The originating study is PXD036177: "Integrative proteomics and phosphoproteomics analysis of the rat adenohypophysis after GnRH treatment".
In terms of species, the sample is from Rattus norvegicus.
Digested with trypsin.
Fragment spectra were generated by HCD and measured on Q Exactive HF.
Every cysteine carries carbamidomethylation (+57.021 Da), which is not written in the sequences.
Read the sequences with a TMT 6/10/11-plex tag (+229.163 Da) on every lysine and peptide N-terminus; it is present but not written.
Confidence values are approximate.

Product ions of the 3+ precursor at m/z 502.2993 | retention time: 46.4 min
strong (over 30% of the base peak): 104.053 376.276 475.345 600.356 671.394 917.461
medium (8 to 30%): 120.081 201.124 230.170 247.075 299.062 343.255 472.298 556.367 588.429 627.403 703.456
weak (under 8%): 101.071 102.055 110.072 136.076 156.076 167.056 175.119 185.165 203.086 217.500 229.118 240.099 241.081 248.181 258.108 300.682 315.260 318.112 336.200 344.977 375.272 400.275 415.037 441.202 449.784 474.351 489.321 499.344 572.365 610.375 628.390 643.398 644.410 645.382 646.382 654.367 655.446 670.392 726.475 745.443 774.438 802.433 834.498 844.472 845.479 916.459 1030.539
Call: IEQAMDLVK [0.99]
Modifications: only the fixed ones
Elemental formula: C61[13C]8H119N13[15N]2O19S
Error: +1.6 ppm
Explained intensity: 78%
Bond coverage: 8 of 8
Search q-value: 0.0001
Ions assigned: {"immonium Q": 101.071, "immonium E": 102.055, "immonium M": 104.053, "internal DL-CO": 201.124, "internal AM": 203.086, "internal DL": 229.118, "tag ion": 230.170, "internal EQ-H2O": 240.099, "internal MD": 247.075, "internal EQ": 258.108, "a1": 315.260, "internal AMD": 318.112, "b1": 343.255, "y1": 376.276, "b2": 472.298, "y2": 475.345, "a3": 572.365, "y3": 588.429, "b3": 600.356, "a4": 643.398, "b4-NH3": 654.367, "b4": 671.394, "y4": 703.456, "a5": 774.438, "b5": 802.433, "y5": 834.498, "b6": 917.461, "b7": 1030.539}